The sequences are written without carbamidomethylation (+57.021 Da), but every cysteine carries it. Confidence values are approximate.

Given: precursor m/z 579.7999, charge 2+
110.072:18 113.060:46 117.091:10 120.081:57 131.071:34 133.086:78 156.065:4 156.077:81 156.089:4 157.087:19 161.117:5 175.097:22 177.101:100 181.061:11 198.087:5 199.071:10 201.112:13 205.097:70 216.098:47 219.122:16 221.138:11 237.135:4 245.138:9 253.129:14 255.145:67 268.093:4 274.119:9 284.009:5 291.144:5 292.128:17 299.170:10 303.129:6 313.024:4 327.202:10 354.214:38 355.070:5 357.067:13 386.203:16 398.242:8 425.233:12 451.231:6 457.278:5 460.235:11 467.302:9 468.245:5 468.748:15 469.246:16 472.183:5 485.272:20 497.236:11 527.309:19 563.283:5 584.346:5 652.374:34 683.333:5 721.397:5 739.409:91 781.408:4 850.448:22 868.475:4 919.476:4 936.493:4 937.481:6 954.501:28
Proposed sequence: GFSQSANLVVH
Conf.: very high, 99%
PTMs: none; Chemical formula: C51H79N15O16; Theoretical neutral mass: 1157.5829 Da; Intensity explained: 64%; Bonds covered: 8 of 10; Neutral mass: 1157.585 Da; Stretches of unproven order: G1-F2, A6-N7
Assignments:
| m/z | ion |
|---|---|
| 110.072 | imm. H |
| 120.081 | imm. F |
| 156.077 | y1 |
| 177.101 | a2 |
| 198.087 | internal SQ-H2O |
| 205.097 | b2 |
| 216.098 | internal SQ |
| 237.135 | y2-H2O |
| 255.145 | y2 |
| 274.119 | b3-H2O |
| 292.128 | b3 |
| 299.170 | internal ANL |
| 303.129 | internal SQS |
| 327.202 | internal NLV |
| 354.214 | y3 |
| 386.203 | internal SANL |
| 398.242 | internal ANLV |
| 425.233 | y8-H2O^2 |
| 467.302 | y4 |
| 468.748 | y9-H2O^2 |
| 469.246 | y9-H2O^2 isotope |
| 652.374 | y6 |
| 721.397 | y7-H2O |
| 739.409 | y7 |
| 850.448 | y8-NH3 |
| 936.493 | y9-H2O |
| 937.481 | y9-NH3 |
| 954.501 | y9 |

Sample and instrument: Sampled organism(s): Homo sapiens. Fragmented by HCD.